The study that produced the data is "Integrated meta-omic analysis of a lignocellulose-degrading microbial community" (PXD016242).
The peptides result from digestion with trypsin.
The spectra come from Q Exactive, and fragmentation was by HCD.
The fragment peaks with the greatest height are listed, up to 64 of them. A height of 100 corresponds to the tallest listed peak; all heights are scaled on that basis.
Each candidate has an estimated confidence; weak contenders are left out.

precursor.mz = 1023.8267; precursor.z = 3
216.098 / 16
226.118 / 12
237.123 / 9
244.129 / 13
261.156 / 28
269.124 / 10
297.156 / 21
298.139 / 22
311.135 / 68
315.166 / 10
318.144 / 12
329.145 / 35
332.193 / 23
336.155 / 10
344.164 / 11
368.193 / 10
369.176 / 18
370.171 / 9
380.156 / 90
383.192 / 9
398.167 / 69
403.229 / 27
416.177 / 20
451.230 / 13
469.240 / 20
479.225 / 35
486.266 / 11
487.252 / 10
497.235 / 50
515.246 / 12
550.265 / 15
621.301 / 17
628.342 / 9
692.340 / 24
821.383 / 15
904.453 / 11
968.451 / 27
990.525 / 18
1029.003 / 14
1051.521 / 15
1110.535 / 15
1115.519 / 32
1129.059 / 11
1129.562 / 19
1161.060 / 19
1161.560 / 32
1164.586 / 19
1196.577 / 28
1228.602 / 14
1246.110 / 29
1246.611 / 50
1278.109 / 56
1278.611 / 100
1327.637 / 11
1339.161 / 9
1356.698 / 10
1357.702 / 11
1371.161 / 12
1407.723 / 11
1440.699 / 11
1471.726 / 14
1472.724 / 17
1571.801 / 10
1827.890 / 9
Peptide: EAQSVYATYTQEQVDKIFFEAAM(ox)AANK (secure, 99%)
Modifications: oxidation on M23; Calculated mass: 3068.4437 Da; Intensity explained: 75%; Bonds covered: 20 of 26; From protein: Aldehyde-alcohol dehydrogenase (Cthe_0423, A3DCI2); Residues: 26-52; Neutral mass: 3068.458 Da; Order not fixed by the main ion series: E1-Q3, T10-Q11, E12-V14, N26-K27
Peak labels:
- QS internal, 216.098
- y2-NH3, 244.129
- y2, 261.156
- b3-H2O, 311.135
- y3-NH3, 315.166
- YAT-H2O internal, 318.144
- b3, 329.145
- y3, 332.193
- YAT internal, 336.155
- b4-H2O, 398.167
- y4, 403.229
- b4, 416.177
- y5-CH4SO, 486.266
- a5, 487.252
- b5-H2O, 497.235
- b5, 515.246
- y5, 550.265
- y6, 621.301
- y7-CH4SO, 628.342
- y7, 692.340
- y8, 821.383
- y9-CH4SO, 904.453
- y9, 968.451
- y18++, 1029.003
- y10-CH4SO, 1051.521
- y19++, 1110.535
- y10, 1115.519
- y20-CH4SO++, 1129.059
- y20-CH4SO++ 13C, 1129.562
- y20++, 1161.060
- y20++ 13C, 1161.560
- y21++, 1196.577
- y11, 1228.602
- y22-CH4SO++, 1246.110
- y22-CH4SO++ 13C, 1246.611
- y22++, 1278.109
- y22++ 13C, 1278.611
- y23++, 1327.637
- y24-CH4SO++, 1339.161
- y12, 1356.698
- y12 13C, 1357.702
- y24++, 1371.161
- y13-CH4SO, 1407.723
- y13, 1471.726
- y13 13C, 1472.724
- y16, 1827.890